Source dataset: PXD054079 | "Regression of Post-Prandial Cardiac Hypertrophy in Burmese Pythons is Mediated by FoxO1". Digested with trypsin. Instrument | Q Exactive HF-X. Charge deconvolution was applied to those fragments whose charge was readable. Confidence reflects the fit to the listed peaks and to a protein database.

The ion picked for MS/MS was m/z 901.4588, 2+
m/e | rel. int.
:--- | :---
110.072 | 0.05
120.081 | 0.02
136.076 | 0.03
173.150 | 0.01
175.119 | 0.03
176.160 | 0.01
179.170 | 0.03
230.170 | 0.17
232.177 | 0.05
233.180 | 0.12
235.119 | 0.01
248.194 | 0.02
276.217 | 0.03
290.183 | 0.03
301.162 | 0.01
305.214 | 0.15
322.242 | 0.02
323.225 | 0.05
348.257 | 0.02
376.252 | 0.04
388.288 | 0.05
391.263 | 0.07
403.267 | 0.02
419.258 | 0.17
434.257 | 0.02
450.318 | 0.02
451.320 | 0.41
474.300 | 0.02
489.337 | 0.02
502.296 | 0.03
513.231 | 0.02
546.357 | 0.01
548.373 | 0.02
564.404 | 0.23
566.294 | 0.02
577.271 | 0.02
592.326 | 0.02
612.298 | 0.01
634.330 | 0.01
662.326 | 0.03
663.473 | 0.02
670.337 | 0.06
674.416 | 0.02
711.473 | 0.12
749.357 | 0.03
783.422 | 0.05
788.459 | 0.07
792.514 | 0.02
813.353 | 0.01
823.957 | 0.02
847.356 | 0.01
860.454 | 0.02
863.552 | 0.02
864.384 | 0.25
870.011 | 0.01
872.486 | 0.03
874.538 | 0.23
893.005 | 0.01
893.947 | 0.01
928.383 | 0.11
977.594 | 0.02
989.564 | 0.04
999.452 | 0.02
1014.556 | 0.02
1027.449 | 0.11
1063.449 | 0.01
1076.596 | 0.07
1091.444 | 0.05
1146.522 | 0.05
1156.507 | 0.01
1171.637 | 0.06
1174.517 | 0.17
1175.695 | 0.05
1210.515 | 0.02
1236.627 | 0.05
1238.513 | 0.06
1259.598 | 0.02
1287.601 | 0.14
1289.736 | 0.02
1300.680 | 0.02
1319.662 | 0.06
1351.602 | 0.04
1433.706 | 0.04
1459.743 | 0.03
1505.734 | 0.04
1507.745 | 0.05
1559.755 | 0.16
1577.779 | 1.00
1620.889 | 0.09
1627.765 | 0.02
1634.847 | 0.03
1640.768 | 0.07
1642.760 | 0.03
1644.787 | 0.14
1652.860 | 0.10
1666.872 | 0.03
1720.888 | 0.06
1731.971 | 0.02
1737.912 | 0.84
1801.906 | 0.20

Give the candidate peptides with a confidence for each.
[TMTpro]-NM[Oxidation]C[Carbamidomethyl]SDYFLK[TMTpro]
Posterior probability: 0.99

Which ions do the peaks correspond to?
y1: 451.320
y2: 564.404
y3: 711.473
y4: 874.538
y5: 989.564
y6: 1076.596
y7: 1236.627
b1: 419.258
b2: 566.294
b4: 813.353
b5: 928.383
b6: 1091.444
b7: 1238.513
b8: 1351.602
y8-CH4SO: 1319.662
b2-CH4SO: 502.296
b3-CH4SO: 662.326
b4-CH4SO: 749.357
b5-CH4SO: 864.384
b6-CH4SO: 1027.449
b7-CH4SO: 1174.517
b8-CH4SO: 1287.601
a1: 391.263
a6: 1063.449
a7: 1210.515
parent: 1801.906
Imm-F: 120.081
Imm-Y: 136.076
cleaved tag: 305.214

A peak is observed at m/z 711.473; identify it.
That peak, m/z 711.473, is y3: the last 3 residues (FLK), charge 1+.